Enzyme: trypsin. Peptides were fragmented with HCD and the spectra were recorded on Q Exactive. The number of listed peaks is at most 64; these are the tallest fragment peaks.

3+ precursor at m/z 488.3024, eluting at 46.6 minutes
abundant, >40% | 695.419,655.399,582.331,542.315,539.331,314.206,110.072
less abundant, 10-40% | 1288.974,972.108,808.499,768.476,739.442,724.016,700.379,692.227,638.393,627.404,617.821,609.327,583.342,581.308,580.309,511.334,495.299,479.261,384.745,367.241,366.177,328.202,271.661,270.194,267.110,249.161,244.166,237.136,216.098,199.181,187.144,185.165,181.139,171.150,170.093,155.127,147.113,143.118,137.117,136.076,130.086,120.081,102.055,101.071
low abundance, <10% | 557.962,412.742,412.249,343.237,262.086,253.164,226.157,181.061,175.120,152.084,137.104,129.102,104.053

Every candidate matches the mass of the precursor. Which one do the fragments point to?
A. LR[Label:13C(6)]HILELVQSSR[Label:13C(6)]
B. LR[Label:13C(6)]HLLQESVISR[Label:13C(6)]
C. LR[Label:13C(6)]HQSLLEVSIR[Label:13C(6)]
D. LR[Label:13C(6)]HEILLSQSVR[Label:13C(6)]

Candidate D.

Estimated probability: 99%
Identified fragments: 181.14 -> y1, 367.24 -> y3, 495.30 -> y4, 582.33 -> y5, 695.42 -> y6, 808.50 -> y7, 542.32 -> b4, 271.66 -> b4^2, 655.40 -> b5, 328.20 -> b5^2, 384.75 -> b6^2, 175.12 -> y3-H2O^2, 583.34 -> b10-H2O^2, 627.40 -> a5, 216.10 -> SQ internal, 267.11 -> HE internal, 314.21 -> LLS internal, 101.07 -> immonium Q, 102.06 -> immonium E, 110.07 -> immonium H